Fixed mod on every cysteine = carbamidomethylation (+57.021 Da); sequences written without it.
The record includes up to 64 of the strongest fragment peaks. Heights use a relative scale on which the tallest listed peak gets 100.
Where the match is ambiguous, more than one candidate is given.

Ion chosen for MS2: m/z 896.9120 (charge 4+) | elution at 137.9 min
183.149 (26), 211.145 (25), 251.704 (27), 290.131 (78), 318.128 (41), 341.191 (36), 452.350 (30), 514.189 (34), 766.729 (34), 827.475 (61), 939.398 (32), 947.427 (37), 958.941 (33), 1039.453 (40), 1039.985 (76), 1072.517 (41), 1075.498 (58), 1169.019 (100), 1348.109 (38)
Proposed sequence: MWPLAFGSGMGLGMAYSNCQHDFQAPYLLHGK, probability 0.60
Labelled peaks: 341.191 = y3 | 827.475 = y7 | 1169.019 = y20++ | 1348.109 = y24++ | 318.128 = b2 | 947.427 = b9 | 290.131 = a2 | 183.149 = PL-CO internal | 211.145 = PL internal

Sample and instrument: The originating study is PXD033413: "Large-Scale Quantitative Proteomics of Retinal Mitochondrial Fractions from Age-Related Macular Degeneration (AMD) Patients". This one is from Homo sapiens. Sample conditions: material: retinal pigment epithelium, organelle-enriched fraction; clinical group: no AMD (Minnesota Grading System stage 1). Cleavage enzyme: trypsin. Which instrument? Orbitrap Fusion Lumos.